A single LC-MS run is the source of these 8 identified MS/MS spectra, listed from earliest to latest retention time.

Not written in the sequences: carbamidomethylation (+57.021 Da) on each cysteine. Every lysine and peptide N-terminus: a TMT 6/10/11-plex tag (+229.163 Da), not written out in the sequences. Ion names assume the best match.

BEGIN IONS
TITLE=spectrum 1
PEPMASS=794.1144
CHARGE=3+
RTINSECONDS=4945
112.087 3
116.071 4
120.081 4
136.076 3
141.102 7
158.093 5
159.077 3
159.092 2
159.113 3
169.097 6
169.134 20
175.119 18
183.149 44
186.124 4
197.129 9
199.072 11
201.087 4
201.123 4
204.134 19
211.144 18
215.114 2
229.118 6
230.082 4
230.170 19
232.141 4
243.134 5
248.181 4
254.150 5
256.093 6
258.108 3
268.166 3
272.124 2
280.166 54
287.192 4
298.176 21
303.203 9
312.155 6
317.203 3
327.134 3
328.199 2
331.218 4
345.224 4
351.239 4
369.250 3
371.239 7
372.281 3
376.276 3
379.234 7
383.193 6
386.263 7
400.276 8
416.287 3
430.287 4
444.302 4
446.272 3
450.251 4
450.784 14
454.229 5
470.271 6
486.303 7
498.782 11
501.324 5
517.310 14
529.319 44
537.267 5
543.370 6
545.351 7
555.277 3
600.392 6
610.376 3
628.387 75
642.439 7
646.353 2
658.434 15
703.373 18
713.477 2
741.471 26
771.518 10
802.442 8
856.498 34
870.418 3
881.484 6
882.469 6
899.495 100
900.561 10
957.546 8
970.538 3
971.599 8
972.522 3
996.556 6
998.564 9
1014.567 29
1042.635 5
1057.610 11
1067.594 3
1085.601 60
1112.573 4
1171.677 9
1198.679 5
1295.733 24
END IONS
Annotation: y1 +R = 175.119, y2 +G = 232.141, y3 +L = 345.224, y4 +T = 446.272, y5 +A = 517.310, y6 +E = 646.353, y7 +G = 703.373, y8 +V = 802.442, y9 +P = 899.495, y9^2+ = 450.251, y10 +V = 998.564, y12 +IS = 1198.679, b1 +G = 287.192, b2 +L = 400.276, b3 +E = 529.319, b4 +V = 628.387, b5 +I = 741.471, b6 +D = 856.498, b7 +T = 957.546, b8 +G = 1014.567, b9 +A = 1085.601, b11 +PI = 1295.733, y1-NH3 = 158.093, y2-NH3 = 215.114, y3-NH3 = 328.199, y9-H2O = 881.484, y9-NH3 = 882.469, b4-H2O = 610.376, b8-H2O = 996.556, b9-H2O = 1067.594, a2 = 372.281, a3 = 501.324, a4 = 600.392, a5 = 713.477, a9 = 1057.610, int AP-CO = 141.102, int TG = 159.077, int AP = 169.097, int VP-CO = 169.134, int PI-CO = 183.149, int VP = 197.129, int EA = 201.087, int IS = 201.123, int PI = 211.144, int EV = 229.118, int LE = 243.134, int PVG = 254.150, int GEA = 258.108, int PIS-H2O = 280.166, int PIS = 298.176, int PVGE = 383.193, int PVGEA = 454.229, int PVGEAT = 555.277, imm. R-NH3 = 112.087, tag ion = 230.170
Rank 1: GLEVIDTGAPISVPVGEATLGR [0.99]

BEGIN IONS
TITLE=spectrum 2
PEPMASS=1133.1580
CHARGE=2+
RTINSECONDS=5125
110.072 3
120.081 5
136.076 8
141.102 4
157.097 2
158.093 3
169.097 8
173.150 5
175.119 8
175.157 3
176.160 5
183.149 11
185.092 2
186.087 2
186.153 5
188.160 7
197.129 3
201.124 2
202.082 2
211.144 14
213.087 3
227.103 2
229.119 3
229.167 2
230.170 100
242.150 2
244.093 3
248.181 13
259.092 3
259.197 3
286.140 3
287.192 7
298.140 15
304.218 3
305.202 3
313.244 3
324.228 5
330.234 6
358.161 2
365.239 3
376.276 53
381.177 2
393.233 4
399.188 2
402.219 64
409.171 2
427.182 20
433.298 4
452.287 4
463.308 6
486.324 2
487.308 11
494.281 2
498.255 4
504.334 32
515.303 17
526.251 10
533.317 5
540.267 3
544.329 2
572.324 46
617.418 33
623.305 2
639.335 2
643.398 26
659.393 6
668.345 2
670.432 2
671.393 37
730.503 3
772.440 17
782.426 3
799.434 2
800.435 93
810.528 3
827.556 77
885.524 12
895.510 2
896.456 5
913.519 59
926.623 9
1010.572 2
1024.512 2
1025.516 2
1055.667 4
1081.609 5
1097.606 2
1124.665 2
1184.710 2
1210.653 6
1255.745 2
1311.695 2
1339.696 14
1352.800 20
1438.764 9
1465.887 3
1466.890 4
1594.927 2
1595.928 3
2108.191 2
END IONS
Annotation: y1 +K = 376.276, y2 +Q = 504.334, y3 +L = 617.418, y4 +I = 730.503, y5 +P = 827.556, y6 +V = 926.623, y7 +E = 1055.667, y8 +E = 1184.710, y9 +A = 1255.745, y10 +P = 1352.800, y11 +L = 1465.887, y12 +E = 1594.927, b1 +G = 287.192, b2 +D = 402.219, b3 +L = 515.303, b4 +G = 572.324, b5 +V = 671.393, b6 +E = 800.435, b7 +L = 913.519, b8 +P = 1010.572, b9 +A = 1081.609, b10 +E = 1210.653, b11 +E = 1339.696, b12 +V = 1438.764, y2-H2O = 486.324, y5-NH3 = 810.528, b6-H2O = 782.426, b7-H2O = 895.510, a1 = 259.197, a3 = 487.308, a4 = 544.329, a5 = 643.398, a6 = 772.440, a7 = 885.524, a11 = 1311.695, int PA-CO = 141.102, int GV = 157.097, int PA = 169.097, int LP-CO = 183.149, int VP = 197.129, int DL-CO = 201.124, int LP = 211.144, int DL = 229.119, int LQ = 242.150, int EE = 259.092, int DLG = 286.140, int PAE = 298.140, int PIL = 324.228, int EEV = 358.161, int PAEE = 427.182, int PILQ = 452.287, int PAEEV = 526.251, int PAEEVP = 623.305, tag ion = 230.170, y11 iso1 = 1466.890, y12 iso1 = 1595.928
Rank 1: GDLGVELPAEEVPILQK [0.99]

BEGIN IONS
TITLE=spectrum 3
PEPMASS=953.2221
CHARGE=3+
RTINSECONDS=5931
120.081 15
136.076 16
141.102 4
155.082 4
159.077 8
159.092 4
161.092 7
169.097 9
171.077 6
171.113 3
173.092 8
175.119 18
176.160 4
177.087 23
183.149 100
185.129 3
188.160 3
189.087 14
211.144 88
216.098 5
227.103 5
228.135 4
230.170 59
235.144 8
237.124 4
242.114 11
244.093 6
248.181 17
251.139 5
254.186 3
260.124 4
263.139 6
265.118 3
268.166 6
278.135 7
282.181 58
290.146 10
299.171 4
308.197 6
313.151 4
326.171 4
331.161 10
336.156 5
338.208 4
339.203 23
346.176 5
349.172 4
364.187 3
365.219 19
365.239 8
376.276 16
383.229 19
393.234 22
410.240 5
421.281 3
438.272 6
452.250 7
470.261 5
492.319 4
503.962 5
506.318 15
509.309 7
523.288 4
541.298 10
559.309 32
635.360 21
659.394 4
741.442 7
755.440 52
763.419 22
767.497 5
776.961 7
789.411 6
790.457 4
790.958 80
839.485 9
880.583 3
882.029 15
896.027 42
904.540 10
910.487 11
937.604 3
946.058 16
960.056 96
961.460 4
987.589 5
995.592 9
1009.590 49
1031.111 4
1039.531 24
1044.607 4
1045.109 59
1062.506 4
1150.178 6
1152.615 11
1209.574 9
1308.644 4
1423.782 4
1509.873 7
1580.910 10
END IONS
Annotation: y2 +SA = 177.087, y3 +T = 278.135, y4 +A = 349.172, y6 +PL = 559.309, b1 +Y = 393.234, b2 +L = 506.318, b3 +E = 635.360, b4 +Q = 763.419, b5 +F = 910.487, b6 +E = 1039.531, b7 +I = 1152.615, b8 +K = 1509.873, b8^2+ = 755.440, b9 +A = 1580.910, b9^2+ = 790.958, b10^2+ +P = 839.485, b11^2+ +I = 896.027, b12^2+ +Q = 960.056, b13^2+ +V = 1009.590, b14^2+ +A = 1045.109, b16^2+ +PI = 1150.178, y2-H2O = 159.077, y3-H2O = 260.124, y4-H2O = 331.161, y6-H2O = 541.298, a1 = 365.239, int AP-CO = 141.102, int AT-H2O = 155.082, int TS-CO = 161.092, int AP = 169.097, int TS-H2O = 171.077, int VA = 171.113, int AT = 173.092, int PI-CO = 183.149, int LA = 185.129, int TS = 189.087, int PI = 211.144, int QV = 228.135, int VAP = 268.166, int API = 282.181, int QVA = 299.171, int PIP = 308.197, int PIQ = 339.203, int PLAT = 383.229, int APIQ = 410.240, int PIPL = 421.281, int PIQV = 438.272, int PLATS = 470.261, int PIPLA = 492.319, int PIQVA = 509.309, imm. F = 120.081, imm. Y = 136.076, tag ion = 230.170
Rank 1: YLEQFEIKAPIQVAPIPLATSA [0.99]

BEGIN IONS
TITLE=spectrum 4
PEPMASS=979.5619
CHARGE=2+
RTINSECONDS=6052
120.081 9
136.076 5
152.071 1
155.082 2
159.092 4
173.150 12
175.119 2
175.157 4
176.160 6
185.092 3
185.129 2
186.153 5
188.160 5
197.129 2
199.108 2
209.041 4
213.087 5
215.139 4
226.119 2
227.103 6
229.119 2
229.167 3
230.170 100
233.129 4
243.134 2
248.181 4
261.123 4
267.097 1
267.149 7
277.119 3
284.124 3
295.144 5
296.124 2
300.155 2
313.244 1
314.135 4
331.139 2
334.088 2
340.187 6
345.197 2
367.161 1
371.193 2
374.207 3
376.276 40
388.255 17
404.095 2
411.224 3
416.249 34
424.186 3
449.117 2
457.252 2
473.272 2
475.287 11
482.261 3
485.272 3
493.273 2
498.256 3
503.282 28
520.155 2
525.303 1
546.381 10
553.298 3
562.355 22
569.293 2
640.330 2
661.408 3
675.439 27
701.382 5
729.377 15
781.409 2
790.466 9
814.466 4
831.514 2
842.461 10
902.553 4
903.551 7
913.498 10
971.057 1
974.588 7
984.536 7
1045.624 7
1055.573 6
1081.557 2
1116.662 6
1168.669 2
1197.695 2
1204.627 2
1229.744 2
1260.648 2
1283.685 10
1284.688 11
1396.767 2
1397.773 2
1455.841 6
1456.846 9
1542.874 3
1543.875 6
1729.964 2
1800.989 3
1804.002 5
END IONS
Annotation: y1 +K = 376.276, y2 +W = 562.355, y3 +L = 675.439, y4 +D = 790.466, y5 +L = 903.551, y6 +A = 974.588, y7 +A = 1045.624, y8 +A = 1116.662, y9 +L = 1229.744, y11 +PE = 1455.841, y12 +S = 1542.874, b1 +W = 416.249, b2 +S = 503.282, b4 +PE = 729.377, b5 +L = 842.461, b6 +A = 913.498, b7 +A = 984.536, b8 +A = 1055.573, b10 +LD = 1283.685, b11 +L = 1396.767, b2-H2O = 485.272, a1 = 388.255, a2 = 475.287, a4 = 701.382, a5 = 814.466, prec-NH3^2+ = 971.057, int SP = 185.092, int LA = 185.129, int PE-CO = 199.108, int EL-CO = 215.139, int PE = 227.103, int LD = 229.119, int EL = 243.134, int SPE-H2O = 296.124, int ALD = 300.155, int SPE = 314.135, int PEL = 340.187, int AALD = 371.193, int PELA = 411.224, int PELAA = 482.261, int PELAAA = 553.298, imm. W = 159.092, tag ion = 230.170, b10 iso1 = 1284.688, b11 iso1 = 1397.773, y11 iso1 = 1456.846, y12 iso1 = 1543.875
Rank 1: WSPELAAALDLWK [0.99]

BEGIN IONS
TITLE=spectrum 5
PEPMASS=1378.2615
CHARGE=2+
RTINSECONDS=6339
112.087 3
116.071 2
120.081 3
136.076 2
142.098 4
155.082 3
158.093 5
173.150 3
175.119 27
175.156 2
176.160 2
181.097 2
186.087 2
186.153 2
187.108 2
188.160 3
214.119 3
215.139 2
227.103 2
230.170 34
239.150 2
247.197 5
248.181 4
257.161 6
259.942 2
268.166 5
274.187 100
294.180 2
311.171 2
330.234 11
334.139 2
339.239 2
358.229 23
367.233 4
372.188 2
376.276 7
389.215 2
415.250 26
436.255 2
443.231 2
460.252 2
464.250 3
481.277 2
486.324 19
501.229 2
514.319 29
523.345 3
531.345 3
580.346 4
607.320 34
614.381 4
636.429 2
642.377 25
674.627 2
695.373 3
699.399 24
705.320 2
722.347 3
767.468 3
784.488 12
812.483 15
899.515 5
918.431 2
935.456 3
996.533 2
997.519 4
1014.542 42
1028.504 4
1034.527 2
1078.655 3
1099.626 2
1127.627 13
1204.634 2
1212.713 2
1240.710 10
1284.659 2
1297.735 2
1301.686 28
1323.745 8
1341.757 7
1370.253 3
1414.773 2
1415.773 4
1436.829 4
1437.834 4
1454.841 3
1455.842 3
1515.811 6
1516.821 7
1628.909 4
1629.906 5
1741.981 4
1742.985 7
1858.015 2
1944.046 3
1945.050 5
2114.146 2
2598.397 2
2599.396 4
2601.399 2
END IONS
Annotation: y1 +R = 175.119, y2 +V = 274.187, y3 +D = 389.215, y4 +A = 460.252, y5 +F = 607.320, y6 +D = 722.347, y8 +NV = 935.456, y9 +V = 1034.527, y11 +GL = 1204.634, y12 +P = 1301.686, y13 +I = 1414.773, y14 +T = 1515.811, y15 +I = 1628.909, y16 +I = 1741.981, y18 +SD = 1944.046, y20 +GI = 2114.146, b1 +Q = 358.229, b2 +G = 415.250, b3 +V = 514.319, b4 +Q = 642.377, b5 +G = 699.399, b6 +I = 812.483, b7 +S = 899.515, b8 +D = 1014.542, b9 +I = 1127.627, b10 +I = 1240.710, b11 +T = 1341.757, b12 +I = 1454.841, y1-NH3 = 158.093, y2-NH3 = 257.161, y3-NH3 = 372.188, y6-NH3 = 705.320, y8-NH3 = 918.431, y12-NH3 = 1284.659, b8-H2O = 996.533, b8-NH3 = 997.519, b11-H2O = 1323.745, b12-H2O = 1436.829, a1 = 330.234, a3 = 486.324, a4 = 614.381, a6 = 784.488, a9 = 1099.626, a10 = 1212.713, int PG = 155.082, int QG = 186.087, int VN = 214.119, int IT = 215.139, int IPG = 268.166, int DFA = 334.139, int PGLV = 367.233, int PGLVN = 481.277, int PGLVNV = 580.346, imm. R-NH3 = 112.087, imm. F = 120.081, tag ion = 230.170, y13 iso1 = 1415.773, b12-H2O iso1 = 1437.834, b12 iso1 = 1455.842, y14 iso1 = 1516.821, y15 iso1 = 1629.906, y16 iso1 = 1742.985, y18 iso1 = 1945.050
Rank 1: QGVQGISDIITIPGLVNVDFADVR [0.99]

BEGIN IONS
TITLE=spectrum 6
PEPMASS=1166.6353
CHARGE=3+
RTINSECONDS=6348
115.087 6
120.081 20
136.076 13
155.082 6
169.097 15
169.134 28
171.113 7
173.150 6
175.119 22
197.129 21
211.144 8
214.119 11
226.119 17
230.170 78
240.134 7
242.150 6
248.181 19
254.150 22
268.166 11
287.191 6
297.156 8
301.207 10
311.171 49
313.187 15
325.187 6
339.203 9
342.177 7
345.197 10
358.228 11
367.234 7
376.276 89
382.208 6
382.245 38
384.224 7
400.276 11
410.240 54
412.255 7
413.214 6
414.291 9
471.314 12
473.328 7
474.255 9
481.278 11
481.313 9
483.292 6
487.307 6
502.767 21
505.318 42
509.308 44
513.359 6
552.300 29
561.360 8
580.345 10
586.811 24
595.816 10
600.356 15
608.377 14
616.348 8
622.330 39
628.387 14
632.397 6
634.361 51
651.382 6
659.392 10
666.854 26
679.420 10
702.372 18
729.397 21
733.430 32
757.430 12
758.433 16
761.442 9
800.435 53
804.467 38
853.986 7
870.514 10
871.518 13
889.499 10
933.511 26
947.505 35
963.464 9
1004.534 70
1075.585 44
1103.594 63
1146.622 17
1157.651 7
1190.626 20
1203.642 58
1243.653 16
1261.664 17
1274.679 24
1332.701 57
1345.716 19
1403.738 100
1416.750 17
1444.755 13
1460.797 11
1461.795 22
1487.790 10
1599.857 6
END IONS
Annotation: y1 +K = 376.276, y2 +E = 505.318, y3 +E = 634.361, y4 +V = 733.430, y5 +A = 804.467, y6 +E = 933.511, y8 +AA = 1075.585, y9 +A = 1146.622, y10 +G = 1203.642, y11 +A = 1274.679, y12 +A = 1345.716, y13 +A = 1416.750, y14 +A = 1487.790, b1 +Q = 358.228, b2 +I = 471.314, b3 +E = 600.356, b4 +E = 729.397, b5 +A = 800.435, b6 +F = 947.505, b7 +G = 1004.534, b8 +V = 1103.594, b9 +S = 1190.626, b10 +A = 1261.664, b11 +A = 1332.701, b12 +A = 1403.738, b14 +PV = 1599.857, y2-H2O = 487.307, y3-H2O = 616.348, b10-H2O = 1243.653, int AP = 169.097, int PV-CO = 169.134, int VA = 171.113, int PV = 197.129, int AAA = 214.119, int AAP = 240.134, int VAA = 242.150, int PVG = 254.150, int APV = 268.166, int AAAP = 311.171, int VGGV = 313.187, int APVG = 325.187, int AAPV = 339.203, int PVGGV = 410.240, int PVGGVV = 509.308, imm. F = 120.081, tag ion = 230.170
Rank 1: QIEEAFGVSAAAPVGGVVVAAAAGAAAEAVEEK [0.99]
Apparently also in the isolation window: GLIDEIPVNQVTAFVSELR/2 at m/z 1165.15, with y1 = 175.119, b2 = 400.276, b3 = 513.359, b4 = 628.387, b5 = 757.430, b6 = 870.514

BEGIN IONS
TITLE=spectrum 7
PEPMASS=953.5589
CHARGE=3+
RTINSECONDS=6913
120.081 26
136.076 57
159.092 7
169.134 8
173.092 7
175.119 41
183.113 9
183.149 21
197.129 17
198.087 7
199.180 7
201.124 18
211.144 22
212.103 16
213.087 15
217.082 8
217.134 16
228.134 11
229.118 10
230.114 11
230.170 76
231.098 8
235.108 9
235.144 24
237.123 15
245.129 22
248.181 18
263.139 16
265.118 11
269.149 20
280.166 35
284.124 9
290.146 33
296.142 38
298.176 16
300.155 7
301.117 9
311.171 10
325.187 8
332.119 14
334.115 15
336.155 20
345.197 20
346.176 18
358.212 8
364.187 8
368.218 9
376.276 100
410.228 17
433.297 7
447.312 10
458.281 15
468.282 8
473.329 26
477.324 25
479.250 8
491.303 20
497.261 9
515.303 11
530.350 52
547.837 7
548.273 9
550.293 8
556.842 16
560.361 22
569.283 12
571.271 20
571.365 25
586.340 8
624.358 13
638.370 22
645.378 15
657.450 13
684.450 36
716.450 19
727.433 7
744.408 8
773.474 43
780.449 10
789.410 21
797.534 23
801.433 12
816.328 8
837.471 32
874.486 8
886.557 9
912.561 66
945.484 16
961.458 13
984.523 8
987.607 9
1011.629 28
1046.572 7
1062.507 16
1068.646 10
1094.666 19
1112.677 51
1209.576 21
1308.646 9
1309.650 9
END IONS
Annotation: y1 +K = 376.276, y2 +T = 477.324, y3 +M[+15.9949] = 624.358, y5 +GV = 780.449, y6 +G = 837.471, b1 +D = 345.197, b2 +I = 458.281, b3 +L = 571.365, b4 +L = 684.450, b5 +L = 797.534, b6 +D = 912.561, b7 +V = 1011.629, b8 +T = 1112.677, y3-CH4SO = 560.361, y5-CH4SO = 716.450, y6-CH4SO = 773.474, y7-CH4SO = 886.557, y8-CH4SO = 987.607, b8-H2O = 1094.666, int LGG = 228.134, int VTP-H2O = 280.166, int VTP = 298.176, int PLSLG = 468.282, tag ion = 230.170
Rank 1: DILLLDVTPLSLGVETLGGVM[+15.9949]TK [0.99]

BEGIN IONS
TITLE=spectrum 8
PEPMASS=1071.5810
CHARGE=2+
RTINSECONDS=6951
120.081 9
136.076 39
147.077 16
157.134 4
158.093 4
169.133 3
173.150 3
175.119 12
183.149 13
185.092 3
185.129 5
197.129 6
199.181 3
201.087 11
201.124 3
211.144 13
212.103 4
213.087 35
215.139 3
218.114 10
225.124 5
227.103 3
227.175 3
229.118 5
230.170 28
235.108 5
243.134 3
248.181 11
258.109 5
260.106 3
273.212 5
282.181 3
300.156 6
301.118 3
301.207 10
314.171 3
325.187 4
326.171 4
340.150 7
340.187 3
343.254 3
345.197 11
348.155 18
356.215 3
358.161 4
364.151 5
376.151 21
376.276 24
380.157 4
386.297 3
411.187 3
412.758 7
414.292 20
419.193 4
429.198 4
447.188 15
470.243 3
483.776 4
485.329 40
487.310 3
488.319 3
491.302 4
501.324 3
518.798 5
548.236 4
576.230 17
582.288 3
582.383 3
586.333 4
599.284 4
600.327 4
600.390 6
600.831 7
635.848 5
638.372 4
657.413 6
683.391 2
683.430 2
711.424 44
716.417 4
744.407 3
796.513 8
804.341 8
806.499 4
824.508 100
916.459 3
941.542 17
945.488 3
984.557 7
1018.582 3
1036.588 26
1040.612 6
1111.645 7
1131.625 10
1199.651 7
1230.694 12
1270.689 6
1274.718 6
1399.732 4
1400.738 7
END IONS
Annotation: y1 +Q = 147.077, y2 +A = 218.114, b1 +A = 301.207, b2 +I = 414.292, b3 +A = 485.329, b4 +P = 582.383, b5 +E = 711.424, b6 +L = 824.508, b8 +PD = 1036.588, b9 +Y = 1199.651, b10 +A = 1270.689, b11 +E = 1399.732, y2-NH3 = 201.087, y3-NH3 = 314.171, b6-H2O = 806.499, b8-H2O = 1018.582, a1 = 273.212, a2 = 386.297, a5 = 683.430, a6 = 796.513, int IAP = 282.181, int LDA = 300.156, int LPD = 326.171, int ELD-H2O = 340.150, int PEL = 340.187, int ELD = 358.161, int YAE = 364.151, int PDY = 376.151, int AELD = 429.198, int PDYA = 447.188, int PDYAE = 576.230, imm. Y = 136.076, tag ion = 230.170
Rank 1: AIAPELPDYAELDAILAQ [0.99]

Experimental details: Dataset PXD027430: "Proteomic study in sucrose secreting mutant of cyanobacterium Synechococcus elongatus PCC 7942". Source organism: Synechococcus elongatus PCC 7942 = FACHB-805. The sample: strain: PCC 7942. For digestion, trypsin was used. The instrument in this experiment was Q Exactive HF.